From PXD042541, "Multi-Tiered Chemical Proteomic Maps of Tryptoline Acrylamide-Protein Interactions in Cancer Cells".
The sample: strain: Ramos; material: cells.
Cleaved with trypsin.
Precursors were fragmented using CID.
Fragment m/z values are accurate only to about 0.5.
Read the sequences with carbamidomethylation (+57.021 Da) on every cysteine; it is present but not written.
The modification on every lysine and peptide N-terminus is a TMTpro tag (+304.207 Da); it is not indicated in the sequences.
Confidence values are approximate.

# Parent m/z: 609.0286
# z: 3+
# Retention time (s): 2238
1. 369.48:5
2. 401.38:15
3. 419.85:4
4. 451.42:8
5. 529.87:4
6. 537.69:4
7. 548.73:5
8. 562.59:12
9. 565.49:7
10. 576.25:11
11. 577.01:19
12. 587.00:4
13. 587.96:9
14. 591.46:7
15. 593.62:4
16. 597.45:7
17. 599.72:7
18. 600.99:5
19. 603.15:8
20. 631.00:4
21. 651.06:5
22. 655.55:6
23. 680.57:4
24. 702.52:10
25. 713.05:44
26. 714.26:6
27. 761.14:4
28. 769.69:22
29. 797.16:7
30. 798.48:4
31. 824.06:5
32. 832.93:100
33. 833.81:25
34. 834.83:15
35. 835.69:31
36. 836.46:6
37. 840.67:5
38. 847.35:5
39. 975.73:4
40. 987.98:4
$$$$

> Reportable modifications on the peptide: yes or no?
No, none.

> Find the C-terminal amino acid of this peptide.
Arginine, symbol R.

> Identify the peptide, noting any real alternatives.
KLGSEGEDLIR [95%]

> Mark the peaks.
713.05	b8^2
769.69	b9^2
401.38	y3
562.59	b5^2
702.52	y6
655.55	b7^2